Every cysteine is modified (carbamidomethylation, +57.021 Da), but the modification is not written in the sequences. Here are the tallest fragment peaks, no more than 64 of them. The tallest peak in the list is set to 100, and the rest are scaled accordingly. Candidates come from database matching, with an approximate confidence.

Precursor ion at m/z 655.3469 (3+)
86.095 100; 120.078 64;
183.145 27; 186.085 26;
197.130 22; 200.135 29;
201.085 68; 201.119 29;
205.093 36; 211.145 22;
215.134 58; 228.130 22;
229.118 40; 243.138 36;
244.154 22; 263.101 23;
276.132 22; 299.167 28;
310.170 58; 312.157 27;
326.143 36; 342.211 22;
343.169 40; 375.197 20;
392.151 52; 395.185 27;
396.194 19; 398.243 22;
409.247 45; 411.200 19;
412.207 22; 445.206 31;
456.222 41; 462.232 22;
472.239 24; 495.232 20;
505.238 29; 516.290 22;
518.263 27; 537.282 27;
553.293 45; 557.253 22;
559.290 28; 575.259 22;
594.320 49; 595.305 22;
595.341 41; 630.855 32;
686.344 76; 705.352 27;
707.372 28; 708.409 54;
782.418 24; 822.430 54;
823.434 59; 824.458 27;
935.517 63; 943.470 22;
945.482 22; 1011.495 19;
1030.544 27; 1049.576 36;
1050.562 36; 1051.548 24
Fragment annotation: 310.17 y2 | 409.25 y3 | 594.32 y5 | 822.43 y7 | 935.52 y8 | 1049.58 y9 | 243.14 b2 | 505.24 b4 | 705.35 b6 | 516.29 y9-18(2+) | 1011.50 b9-18 | 398.24 internal IGQV | 86.10 imm(L/I) | 120.08 imm(F)
Peptide candidates: {"LEFDLSPLNLDIGQVYK": "almost certain"}
Modified residues: none
Chemical formula: C91H142N20O28
Calculated mass: 1963.0302 Da
Mass error: -5.8 ppm
Bonds covered: 9 of 16
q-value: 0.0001
Protein match: L-aminoadipate-semialdehyde dehydrogenase-phosphopantetheinyl transferase (AASDHPPT, Q9NRN7)
Taxon: Homo sapiens
Order not fixed by the main ion series: L1-E2, F3-D4, L5-S6, P7-L8, D11-I12, G13-Q14, Y16-K17

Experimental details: Sample origin: Homo sapiens. Recorded for this sample: strain: induced pluripotent stem cell line 606A1, passage 46; material: cell lysate. Protease: trypsin. Instrument: TripleTOF 5600.